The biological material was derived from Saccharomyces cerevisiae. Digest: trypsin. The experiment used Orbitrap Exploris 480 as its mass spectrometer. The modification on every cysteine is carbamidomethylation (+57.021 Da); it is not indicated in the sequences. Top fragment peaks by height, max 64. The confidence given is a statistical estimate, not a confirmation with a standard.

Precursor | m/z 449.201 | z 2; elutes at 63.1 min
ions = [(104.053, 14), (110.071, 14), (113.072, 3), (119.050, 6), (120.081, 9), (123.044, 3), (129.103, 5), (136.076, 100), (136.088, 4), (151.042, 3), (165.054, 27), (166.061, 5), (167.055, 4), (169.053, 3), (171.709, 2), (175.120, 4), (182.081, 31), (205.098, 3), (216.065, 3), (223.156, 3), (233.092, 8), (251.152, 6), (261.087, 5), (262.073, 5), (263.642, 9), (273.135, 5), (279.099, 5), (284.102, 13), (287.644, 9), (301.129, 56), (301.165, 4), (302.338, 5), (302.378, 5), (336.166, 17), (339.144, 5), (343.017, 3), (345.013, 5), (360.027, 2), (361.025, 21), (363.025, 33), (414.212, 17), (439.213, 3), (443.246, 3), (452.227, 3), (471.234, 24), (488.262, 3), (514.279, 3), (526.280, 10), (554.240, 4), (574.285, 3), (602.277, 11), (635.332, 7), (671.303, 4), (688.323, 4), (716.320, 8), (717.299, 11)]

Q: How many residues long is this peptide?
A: 7 residues long.

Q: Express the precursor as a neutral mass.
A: By the relation M = (m/z − 1.00728) × 2, M is 896.387 Da.

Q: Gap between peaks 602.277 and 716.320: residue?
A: Spacing 114.043 -> asparagine (N), residue mass 114.043.

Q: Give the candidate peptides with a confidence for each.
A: YHLGMNY, strong

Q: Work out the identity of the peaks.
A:
104.053,imm(M)
110.071,imm(H)
136.076,imm(Y)
182.081,y1
223.156,int HL-CO
251.152,int HL
273.135,a2
279.099,y2-NH3
301.129,b2
414.212,b3
439.213,int HLGM
471.234,b4
602.277,b5
688.323,a6
716.320,b6
717.299,y6-NH3

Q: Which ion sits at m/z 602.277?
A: m/z 602.277 is b5: the first 5 residues (YHLGM), charge 1+.

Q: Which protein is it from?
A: 2-oxoglutarate dehydrogenase, mitochondrial (KGD1, P20967), residues 344 to 350.

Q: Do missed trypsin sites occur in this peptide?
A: Count: 0.